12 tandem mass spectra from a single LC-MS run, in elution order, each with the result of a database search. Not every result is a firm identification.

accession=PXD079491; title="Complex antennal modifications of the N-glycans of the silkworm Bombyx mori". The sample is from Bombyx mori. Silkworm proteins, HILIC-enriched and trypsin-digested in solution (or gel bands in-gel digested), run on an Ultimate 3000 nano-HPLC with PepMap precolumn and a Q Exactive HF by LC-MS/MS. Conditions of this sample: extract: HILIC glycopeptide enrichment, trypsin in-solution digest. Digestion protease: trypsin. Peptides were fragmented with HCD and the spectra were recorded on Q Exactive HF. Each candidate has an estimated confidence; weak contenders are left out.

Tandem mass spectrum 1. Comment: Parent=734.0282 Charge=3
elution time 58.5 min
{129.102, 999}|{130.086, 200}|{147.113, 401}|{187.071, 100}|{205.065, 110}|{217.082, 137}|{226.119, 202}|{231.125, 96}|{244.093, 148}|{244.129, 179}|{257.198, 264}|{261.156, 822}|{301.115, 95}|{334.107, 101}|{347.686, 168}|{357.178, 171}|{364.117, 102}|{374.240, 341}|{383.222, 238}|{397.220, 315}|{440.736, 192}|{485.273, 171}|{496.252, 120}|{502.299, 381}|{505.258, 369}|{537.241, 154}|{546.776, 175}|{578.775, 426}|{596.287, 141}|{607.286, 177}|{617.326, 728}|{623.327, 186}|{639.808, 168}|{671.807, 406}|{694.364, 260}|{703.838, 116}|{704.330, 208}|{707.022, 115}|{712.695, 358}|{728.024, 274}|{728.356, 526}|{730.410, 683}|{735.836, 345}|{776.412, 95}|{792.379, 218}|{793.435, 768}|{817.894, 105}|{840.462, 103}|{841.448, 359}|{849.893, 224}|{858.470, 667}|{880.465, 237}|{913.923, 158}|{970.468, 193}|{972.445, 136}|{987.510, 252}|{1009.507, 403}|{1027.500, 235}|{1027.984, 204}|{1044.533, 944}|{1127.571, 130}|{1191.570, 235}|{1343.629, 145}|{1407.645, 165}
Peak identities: 129.102 b2 2+; 130.086 y1-NH3; 147.113 y1; 187.071 internal-DA; 205.065 internal-M[+15.9949]G; 217.082 internal-SE; 244.093 internal-DQ; 244.129 y2-NH3; 257.198 b2; 261.156 y2; 301.115 internal-NDA; 334.107 internal-EM[+15.9949]G; 347.686 b6 2+; 357.178 internal-QLD; 364.117 internal-SEM[+15.9949]; 374.240 y3; 397.220 b7 2+; 440.736 b8 2+; 485.273 y4-NH3; 496.252 b9-H2O 2+; 502.299 y4; 505.258 b9 2+; 578.775 b10 2+; 596.287 y10 2+; 607.286 b11 2+; 617.326 y5; 623.327 b5; 671.807 b12 2+; 694.364 b6; 704.330 y12 2+; 712.695 prec-CH4SO 3+; 728.024 prec-H2O 3+; 728.356 prec-NH3 3+; 730.410 y6; 735.836 b13 2+; 776.412 b7-NH3; 792.379 b14 2+; 793.435 b7; 840.462 y7-H2O; 841.448 y7-NH3; 849.893 b15 2+; 858.470 y7; 880.465 b8; 913.923 b16 2+; 970.468 b17 2+; 972.445 y17 2+; 987.510 y8; 1009.507 b9; 1027.984 y18-NH3 2+; 1044.533 y9; 1127.571 y10-CH4SO; 1191.570 y10; 1407.645 y12
Possible peptides:
- KKHNDAVSEM[+15.9949]GEQLDQLNK [0.99]
Theoretical neutral mass: 2199.0590 Da | Share of listed intensity explained: 90%

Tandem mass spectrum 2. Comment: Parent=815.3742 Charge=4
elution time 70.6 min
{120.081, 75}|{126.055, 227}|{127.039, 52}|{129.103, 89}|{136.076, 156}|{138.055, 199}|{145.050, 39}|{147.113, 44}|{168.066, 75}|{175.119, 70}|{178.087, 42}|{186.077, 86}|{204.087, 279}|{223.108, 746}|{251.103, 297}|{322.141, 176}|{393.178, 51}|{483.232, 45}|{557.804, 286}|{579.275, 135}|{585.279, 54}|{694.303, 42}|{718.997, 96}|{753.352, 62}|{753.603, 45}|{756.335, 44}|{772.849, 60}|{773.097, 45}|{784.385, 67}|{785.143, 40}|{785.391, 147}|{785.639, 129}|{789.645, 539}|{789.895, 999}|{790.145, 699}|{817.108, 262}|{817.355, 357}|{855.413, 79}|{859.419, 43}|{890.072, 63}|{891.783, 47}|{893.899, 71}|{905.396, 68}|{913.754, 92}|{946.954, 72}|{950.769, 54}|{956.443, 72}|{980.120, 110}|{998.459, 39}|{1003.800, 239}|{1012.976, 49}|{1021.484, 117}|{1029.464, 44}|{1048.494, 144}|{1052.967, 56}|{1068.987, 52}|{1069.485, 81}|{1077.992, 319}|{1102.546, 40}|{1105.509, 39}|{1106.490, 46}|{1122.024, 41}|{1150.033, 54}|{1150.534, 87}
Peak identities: 120.081 Imm-F; 129.103 y1-H2O; 136.076 Imm-Y; 147.113 y1; 223.108 a2; 251.103 b2; 322.141 b3; 393.178 b4; 579.275 y7; 1068.987 b20-NH3 2+; 1069.485 b20-NH3 2+ iso1; 1105.509 b11
Possible peptides:
- SYAAQAGGYHVPPFAPHHHQNSPNNGSSGSGK [0.60]
- none of these [0.40]

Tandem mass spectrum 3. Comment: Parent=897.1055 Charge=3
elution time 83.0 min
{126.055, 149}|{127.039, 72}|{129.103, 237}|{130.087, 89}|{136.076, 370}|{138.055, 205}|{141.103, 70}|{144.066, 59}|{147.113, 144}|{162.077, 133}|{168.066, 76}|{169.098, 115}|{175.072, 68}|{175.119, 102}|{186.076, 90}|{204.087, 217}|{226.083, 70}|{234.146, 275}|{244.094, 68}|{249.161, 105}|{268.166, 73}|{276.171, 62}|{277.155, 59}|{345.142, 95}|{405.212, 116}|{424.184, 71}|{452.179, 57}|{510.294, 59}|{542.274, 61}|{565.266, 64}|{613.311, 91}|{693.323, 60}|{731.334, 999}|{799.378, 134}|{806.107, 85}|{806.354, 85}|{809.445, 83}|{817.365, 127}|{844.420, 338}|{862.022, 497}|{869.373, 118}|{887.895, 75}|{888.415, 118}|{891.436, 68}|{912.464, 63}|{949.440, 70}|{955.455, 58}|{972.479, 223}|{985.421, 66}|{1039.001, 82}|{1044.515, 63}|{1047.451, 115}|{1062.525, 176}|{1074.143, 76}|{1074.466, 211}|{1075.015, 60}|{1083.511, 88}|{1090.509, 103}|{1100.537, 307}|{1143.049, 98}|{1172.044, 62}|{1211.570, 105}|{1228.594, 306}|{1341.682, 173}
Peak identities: 129.103 y1-H2O; 130.087 y1-NH3; 136.076 Imm-Y; 147.113 y1; 234.146 y2; 249.161 a2; 277.155 b2; 405.212 b3; 510.294 y4; 542.274 b4; 613.311 b5; 799.378 b7; 809.445 y7; 891.436 prec-NH3 3+; 912.464 b8; 1039.001 y19 2+; 1090.509 b20 2+; 1143.049 y21 2+; 1172.044 b21 2+; 1228.594 b22 2+
Possible peptides:
- LYQHAADISANESSQHQGIEYISK [0.90]
Theoretical neutral mass: 2688.2780 Da | Share of listed intensity explained: 30% | Protein: Gamma-soluble NSF attachment protein (A0A8R1WPC6)

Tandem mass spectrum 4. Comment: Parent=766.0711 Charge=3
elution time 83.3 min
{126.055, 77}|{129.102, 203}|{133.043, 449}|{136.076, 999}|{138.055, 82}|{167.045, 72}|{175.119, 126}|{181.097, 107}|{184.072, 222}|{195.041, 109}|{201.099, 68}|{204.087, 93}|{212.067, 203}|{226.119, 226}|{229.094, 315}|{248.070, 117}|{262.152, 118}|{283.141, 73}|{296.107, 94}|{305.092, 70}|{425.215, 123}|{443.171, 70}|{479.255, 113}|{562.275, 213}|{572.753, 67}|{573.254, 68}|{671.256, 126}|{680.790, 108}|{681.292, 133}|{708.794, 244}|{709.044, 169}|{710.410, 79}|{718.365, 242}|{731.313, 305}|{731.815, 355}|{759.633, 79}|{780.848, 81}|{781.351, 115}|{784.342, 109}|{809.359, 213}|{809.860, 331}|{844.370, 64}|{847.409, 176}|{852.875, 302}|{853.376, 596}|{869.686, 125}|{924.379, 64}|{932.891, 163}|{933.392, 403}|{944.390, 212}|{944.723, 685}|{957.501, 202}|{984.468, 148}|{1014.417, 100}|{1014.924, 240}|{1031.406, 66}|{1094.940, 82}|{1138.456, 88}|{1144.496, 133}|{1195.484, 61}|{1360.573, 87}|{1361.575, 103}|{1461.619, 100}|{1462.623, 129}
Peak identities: 129.102 y1-H2O; 479.255 y9 2+; 957.501 y9
Possible peptides:
- SATQEIPIKEEIPSDTAKPNK [0.60]
- none of these [0.40]
Probable second peptide in the scan: NNPQGC[+57.0215]LSC[+57.0215]YC[+57.0215]SGVTSEC[+57.0215]HEGVHYSR [z=4] - 175.119 y1; 229.094 b2; 262.152 y2; 425.215 y3; 562.275 y4; 671.256 b6; 718.365 y6; 784.342 b7; 847.409 y7; 984.468 y8; 1031.406 b9; 1144.496 y9; 1360.573 y11; 1461.619 y12

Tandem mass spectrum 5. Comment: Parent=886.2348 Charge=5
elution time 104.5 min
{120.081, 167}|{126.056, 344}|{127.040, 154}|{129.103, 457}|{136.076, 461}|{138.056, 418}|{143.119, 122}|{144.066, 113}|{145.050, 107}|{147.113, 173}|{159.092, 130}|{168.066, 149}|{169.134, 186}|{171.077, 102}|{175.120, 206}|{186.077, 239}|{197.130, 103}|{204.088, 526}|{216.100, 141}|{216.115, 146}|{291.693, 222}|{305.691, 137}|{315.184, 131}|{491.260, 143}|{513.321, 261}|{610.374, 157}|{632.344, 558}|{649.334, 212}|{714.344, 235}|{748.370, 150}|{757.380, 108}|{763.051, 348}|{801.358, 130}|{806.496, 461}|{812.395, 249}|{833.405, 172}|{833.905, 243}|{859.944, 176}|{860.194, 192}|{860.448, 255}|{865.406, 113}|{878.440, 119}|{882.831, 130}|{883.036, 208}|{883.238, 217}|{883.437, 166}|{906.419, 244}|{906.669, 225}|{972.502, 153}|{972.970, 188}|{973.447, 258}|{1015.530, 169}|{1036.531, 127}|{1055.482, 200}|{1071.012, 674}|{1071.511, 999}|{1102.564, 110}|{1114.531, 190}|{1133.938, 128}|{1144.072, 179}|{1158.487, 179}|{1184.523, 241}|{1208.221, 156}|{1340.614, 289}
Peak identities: 129.103 y1-H2O; 136.076 Imm-Y; 147.113 y1; 159.092 Imm-W; 305.691 b5 2+; 513.321 b4; 610.374 b5; 632.344 y5; 714.344 y19 3+; 763.051 b20 3+; 806.496 b7; 833.905 y15 2+; 859.944 b15 2+; 860.448 b15 2+ iso1; 882.831 prec-NH3 5+; 883.036 prec-NH3 5+ iso1; 883.238 prec-NH3 5+ iso2; 883.437 prec-NH3 5+ iso3; 972.502 b17 2+; 1015.530 y9; 1036.531 b18 2+; 1071.012 y19 2+; 1071.511 y19 2+ iso1; 1102.564 y10; 1114.531 y20 2+; 1144.072 b20 2+
Possible peptides:
- KVVWPPVPETNGYHNPQQQSPVYDNNAQHSPSAQPPYQK [0.90]
Theoretical neutral mass: 4426.1155 Da | Share of listed intensity explained: 50%

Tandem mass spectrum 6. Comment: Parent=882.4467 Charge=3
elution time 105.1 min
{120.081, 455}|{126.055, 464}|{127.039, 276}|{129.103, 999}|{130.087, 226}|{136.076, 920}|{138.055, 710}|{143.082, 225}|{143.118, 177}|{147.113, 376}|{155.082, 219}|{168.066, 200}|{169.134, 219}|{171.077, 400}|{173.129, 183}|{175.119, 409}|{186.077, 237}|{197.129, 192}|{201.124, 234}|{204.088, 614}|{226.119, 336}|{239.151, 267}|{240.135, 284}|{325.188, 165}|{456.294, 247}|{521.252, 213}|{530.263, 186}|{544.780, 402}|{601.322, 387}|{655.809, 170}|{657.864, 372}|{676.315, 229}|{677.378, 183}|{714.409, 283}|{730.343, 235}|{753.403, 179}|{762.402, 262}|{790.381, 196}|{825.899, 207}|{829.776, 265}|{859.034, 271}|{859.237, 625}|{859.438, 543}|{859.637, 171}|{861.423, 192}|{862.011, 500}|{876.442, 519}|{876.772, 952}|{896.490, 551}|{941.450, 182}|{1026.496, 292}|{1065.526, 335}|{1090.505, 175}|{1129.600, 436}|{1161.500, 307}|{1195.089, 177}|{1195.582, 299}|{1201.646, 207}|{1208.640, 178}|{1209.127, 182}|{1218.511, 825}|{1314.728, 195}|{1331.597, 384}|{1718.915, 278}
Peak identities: 129.103 y1-H2O; 130.087 y1-NH3; 136.076 Imm-Y; 147.113 y1; 173.129 a2; 201.124 b2; 530.263 y4; 544.780 b10 2+; 601.322 b11 2+; 657.864 b12 2+; 677.378 b6; 714.409 b13 2+; 730.343 y6; 876.442 prec-H2O 3+; 876.772 prec-NH3 3+; 1161.500 y10; 1201.646 b11; 1218.511 y11; 1314.728 b12; 1331.597 y12
Possible peptides:
- VTNKPHPQGEIIIGGDC[+57.0215]VAEGYYK [0.90]
Theoretical neutral mass: 2644.2955 Da | Share of listed intensity explained: 39%

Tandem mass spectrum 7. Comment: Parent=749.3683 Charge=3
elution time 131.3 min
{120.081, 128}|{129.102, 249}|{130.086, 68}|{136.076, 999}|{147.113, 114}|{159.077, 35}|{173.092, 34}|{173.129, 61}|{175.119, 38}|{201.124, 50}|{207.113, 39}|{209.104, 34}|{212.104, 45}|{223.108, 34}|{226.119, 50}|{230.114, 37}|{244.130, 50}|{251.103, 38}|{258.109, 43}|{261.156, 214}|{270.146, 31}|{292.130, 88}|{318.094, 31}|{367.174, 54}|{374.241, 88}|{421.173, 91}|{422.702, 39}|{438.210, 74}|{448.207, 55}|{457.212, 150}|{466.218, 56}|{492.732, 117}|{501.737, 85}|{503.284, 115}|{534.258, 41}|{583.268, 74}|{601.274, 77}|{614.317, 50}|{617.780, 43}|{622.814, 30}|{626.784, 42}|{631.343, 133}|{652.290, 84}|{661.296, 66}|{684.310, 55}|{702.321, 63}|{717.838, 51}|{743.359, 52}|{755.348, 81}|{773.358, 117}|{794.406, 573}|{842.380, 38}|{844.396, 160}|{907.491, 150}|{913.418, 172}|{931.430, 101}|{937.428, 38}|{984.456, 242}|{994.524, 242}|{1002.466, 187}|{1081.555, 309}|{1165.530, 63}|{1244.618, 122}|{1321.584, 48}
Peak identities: 129.102 y1-H2O; 130.086 y1-NH3; 136.076 Imm-Y; 147.113 y1; 159.077 internal-AS; 173.092 internal-TA; 173.129 internal-SI-CO; 201.124 internal-SI; 209.104 internal-HA; 212.104 b2-H2O; 223.108 internal-YS-CO; 230.114 b2; 244.130 y2-NH3; 251.103 internal-YS; 258.109 internal-QE; 261.156 y2; 292.130 internal-YQ; 367.174 b3; 374.241 y3; 421.173 internal-YQE; 422.702 b8 2+; 438.210 b4; 457.212 b9-H2O 2+; 466.218 b9 2+; 492.732 b10-H2O 2+; 501.737 b10 2+; 503.284 y4; 534.258 internal-IYQE; 583.268 b11 2+; 601.274 b5; 614.317 y5-NH3; 617.780 b12-H2O 2+; 622.814 y10 2+; 626.784 b12 2+; 631.343 y5; 661.296 b13-H2O 2+; 684.310 b6-H2O; 702.321 b6; 717.838 b14-H2O 2+; 743.359 prec-H2O 3+; 755.348 b7-H2O; 773.358 b7; 794.406 y6; 844.396 b8; 907.491 y7; 913.418 b9-H2O; 931.430 b9; 984.456 b10-H2O; 994.524 y8; 1002.466 b10; 1081.555 y9; 1165.530 b11; 1244.618 y10; 1321.584 b13-H2O
Possible peptides:
- TQHAYTAASAYSSIYQEINK [0.99]
Theoretical neutral mass: 2245.0651 Da | Share of listed intensity explained: 92% | Protein: Laminin subunit alpha (A0A8R2LYW9)

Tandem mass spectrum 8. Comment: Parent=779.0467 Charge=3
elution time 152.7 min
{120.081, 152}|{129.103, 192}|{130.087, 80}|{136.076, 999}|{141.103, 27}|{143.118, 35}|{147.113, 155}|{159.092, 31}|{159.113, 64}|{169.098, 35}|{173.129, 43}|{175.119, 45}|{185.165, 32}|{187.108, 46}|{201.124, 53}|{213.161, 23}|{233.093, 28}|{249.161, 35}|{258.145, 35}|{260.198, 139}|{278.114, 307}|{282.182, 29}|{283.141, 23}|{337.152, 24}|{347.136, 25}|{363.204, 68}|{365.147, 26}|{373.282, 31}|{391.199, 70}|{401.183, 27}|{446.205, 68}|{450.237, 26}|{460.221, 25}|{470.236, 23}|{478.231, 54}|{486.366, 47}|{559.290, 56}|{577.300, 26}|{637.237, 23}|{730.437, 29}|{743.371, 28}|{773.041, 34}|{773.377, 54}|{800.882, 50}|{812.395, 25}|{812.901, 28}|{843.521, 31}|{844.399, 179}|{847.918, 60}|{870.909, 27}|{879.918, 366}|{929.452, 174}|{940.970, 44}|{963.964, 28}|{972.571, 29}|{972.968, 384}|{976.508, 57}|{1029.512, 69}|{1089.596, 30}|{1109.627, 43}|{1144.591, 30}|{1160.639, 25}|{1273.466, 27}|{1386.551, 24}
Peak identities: 129.103 y1-H2O; 130.087 y1-NH3; 136.076 Imm-Y; 147.113 y1; 159.113 internal-SV-CO; 169.098 internal-SV-H2O; 173.129 internal-LS-CO; 187.108 internal-SV; 201.124 internal-LS; 258.145 internal-SVA; 260.198 y2; 278.114 b3; 363.204 a4; 373.282 y3; 391.199 b4; 450.237 a5; 460.221 b5-H2O; 478.231 b5; 486.366 y4; 559.290 b6-H2O; 577.300 b6; 730.437 y6; 743.371 y12 2+; 773.041 prec-H2O 3+; 773.377 prec-NH3 3+; 800.882 y13 2+; 812.395 y14-CH4SO 2+; 812.901 y14-CH4SO 2+ iso1; 843.521 y7; 844.399 y14 2+; 847.918 y15-CH4SO 2+; 870.909 y15-H2O 2+; 879.918 y15 2+; 929.452 y16 2+; 940.970 y17-CH4SO 2+; 963.964 y17-H2O 2+; 972.571 y8; 972.968 y17 2+; 1029.512 y18 2+; 1109.627 y9
Possible peptides:
- GGYLSVASDDNM[+15.9949]HEIEDLIIK [0.99]
Theoretical neutral mass: 2334.1049 Da | Share of listed intensity explained: 83% | Protein: Glucose-methanol-choline oxidoreductase N-terminal domain-containing protein (101741674, A0A8R2R0S0)

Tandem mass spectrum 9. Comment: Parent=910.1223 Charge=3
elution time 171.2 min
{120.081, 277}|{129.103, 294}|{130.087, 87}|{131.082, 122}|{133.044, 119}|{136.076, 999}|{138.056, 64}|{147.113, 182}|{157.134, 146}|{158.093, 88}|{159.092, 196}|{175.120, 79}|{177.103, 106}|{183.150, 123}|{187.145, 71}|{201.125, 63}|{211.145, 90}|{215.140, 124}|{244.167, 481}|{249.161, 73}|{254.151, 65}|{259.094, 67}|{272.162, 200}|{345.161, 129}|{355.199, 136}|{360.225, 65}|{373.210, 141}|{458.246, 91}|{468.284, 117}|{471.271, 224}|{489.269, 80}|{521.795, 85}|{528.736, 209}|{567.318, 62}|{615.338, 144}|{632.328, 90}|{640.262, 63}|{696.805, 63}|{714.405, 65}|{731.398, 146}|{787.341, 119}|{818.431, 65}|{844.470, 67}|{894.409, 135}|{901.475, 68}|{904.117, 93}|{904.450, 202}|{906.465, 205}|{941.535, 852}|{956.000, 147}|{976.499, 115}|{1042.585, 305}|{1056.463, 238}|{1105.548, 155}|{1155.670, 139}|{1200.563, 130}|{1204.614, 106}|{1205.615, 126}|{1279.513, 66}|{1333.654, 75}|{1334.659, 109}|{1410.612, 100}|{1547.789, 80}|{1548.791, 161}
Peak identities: 129.103 y1-H2O; 130.087 y1-NH3; 136.076 Imm-Y; 147.113 y1; 159.092 Imm-W; 183.150 internal-PI-CO; 187.145 internal-LT-CO; 201.125 internal-SL; 211.145 internal-PI; 215.140 internal-LT; 259.094 b2; 471.271 y8 2+; 521.795 y9 2+; 567.318 internal-PIVEQ; 632.328 y5; 640.262 b10-H2O 2+; 696.805 b11-H2O 2+; 731.398 y6; 787.341 b12 2+; 894.409 b14 2+; 904.117 prec-H2O 3+; 904.450 prec-NH3 3+; 941.535 y8; 1042.585 y9; 1155.670 y10; 1279.513 b10-H2O; 1410.612 b11
Possible peptides:
- EEWTKYEEDSLYLTPIVEQVEK [0.90]
Theoretical neutral mass: 2727.3167 Da | Share of listed intensity explained: 51% | Protein: Cytochrome b-c1 complex subunit 7 (uccr, Q19P02)

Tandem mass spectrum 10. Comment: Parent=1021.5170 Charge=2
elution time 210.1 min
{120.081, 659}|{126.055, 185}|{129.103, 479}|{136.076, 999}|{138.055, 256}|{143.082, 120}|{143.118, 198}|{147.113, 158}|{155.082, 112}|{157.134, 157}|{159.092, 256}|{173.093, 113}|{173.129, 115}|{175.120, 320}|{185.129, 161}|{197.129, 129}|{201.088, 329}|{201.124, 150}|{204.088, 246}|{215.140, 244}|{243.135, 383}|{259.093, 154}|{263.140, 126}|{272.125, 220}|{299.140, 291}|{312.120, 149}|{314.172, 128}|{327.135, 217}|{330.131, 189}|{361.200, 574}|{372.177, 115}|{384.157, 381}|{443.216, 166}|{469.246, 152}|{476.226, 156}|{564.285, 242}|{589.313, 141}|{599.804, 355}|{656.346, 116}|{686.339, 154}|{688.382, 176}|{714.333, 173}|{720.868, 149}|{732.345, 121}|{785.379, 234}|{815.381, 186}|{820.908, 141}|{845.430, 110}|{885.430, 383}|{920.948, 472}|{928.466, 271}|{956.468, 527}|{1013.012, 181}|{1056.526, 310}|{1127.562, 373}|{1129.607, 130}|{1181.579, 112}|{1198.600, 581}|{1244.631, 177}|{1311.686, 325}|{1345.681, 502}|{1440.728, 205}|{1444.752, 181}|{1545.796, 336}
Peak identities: 136.076 Imm-Y; 159.092 Imm-W; 175.120 y1; 299.140 a2; 327.135 b2; 361.200 y2; 384.157 b3; 476.226 y3; 589.313 y4; 688.382 y5; 1013.012 prec-NH3 2+; 1129.607 y9; 1244.631 y10; 1345.681 y11; 1444.752 y12; 1545.796 y13
Possible peptides:
- YYGITVTDDNLVVIDWR [0.99]
Theoretical neutral mass: 2041.0157 Da | Share of listed intensity explained: 31%

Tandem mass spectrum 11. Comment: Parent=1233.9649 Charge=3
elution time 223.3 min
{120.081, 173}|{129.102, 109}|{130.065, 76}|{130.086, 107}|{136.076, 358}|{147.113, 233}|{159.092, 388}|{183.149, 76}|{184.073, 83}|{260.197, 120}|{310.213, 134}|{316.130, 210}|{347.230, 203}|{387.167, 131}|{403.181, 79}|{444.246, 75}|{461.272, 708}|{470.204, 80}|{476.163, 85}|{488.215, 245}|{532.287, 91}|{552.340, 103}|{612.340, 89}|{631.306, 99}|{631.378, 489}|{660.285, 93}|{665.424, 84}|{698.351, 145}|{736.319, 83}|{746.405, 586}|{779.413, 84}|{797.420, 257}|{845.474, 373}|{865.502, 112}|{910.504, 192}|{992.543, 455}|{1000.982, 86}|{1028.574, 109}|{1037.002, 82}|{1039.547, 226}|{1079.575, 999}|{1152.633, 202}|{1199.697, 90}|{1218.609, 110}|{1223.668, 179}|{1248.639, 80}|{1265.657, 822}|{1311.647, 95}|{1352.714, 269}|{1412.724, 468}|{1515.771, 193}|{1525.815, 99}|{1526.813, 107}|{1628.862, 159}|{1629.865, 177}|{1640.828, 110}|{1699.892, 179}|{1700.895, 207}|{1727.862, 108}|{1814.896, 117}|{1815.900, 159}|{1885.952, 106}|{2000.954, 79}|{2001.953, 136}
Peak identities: 120.081 Imm-F; 129.102 y1-H2O; 130.086 y1-NH3; 136.076 Imm-Y; 147.113 y1; 159.092 Imm-W; 260.197 y2; 310.213 internal-PIV; 316.130 b2; 347.230 y3; 387.167 b3; 403.181 internal-SSDL; 444.246 y4-NH3; 461.272 y4; 470.204 b4-H2O; 488.215 b4; 552.340 internal-PIVLE; 631.378 y6; 665.424 internal-PIVLEL; 698.351 b6; 746.405 y7; 779.413 b7-H2O; 797.420 b7; 845.474 y8; 910.504 b8; 992.543 y9; 1000.982 y18 2+; 1039.547 b9; 1079.575 y10; 1152.633 b10; 1223.668 b11; 1265.657 y11; 1352.714 b12; 1412.724 y12; 1515.771 b13; 1525.815 y13; 1526.813 y13 iso1; 1628.862 b14; 1629.865 b14 iso1; 1640.828 y14; 1699.892 b15; 1700.895 b15 iso1; 1727.862 y15; 1814.896 y16; 1815.900 y16 iso1; 1885.952 b17; 2000.954 y18; 2001.953 y18 iso1
Possible peptides:
- WEATPIVLELAEYLAGESSDLFWSFVDGINSLK [0.99]
Theoretical neutral mass: 3698.8396 Da | Share of listed intensity explained: 89% | Protein: UDP-glucose:glycoprotein glucosyltransferase (A0A8R2R505)

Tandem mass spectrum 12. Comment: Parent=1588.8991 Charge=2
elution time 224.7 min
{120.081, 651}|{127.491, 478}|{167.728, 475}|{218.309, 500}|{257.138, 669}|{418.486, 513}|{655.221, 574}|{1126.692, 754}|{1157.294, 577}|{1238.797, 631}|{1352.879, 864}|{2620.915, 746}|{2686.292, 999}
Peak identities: 120.081 Imm-F; 1238.797 y12
Possible peptides:
- AIPFGSMIAVMSIC[+57.0215]TFVILPLTLVGTVLGR [0.60]
- none of these [0.40]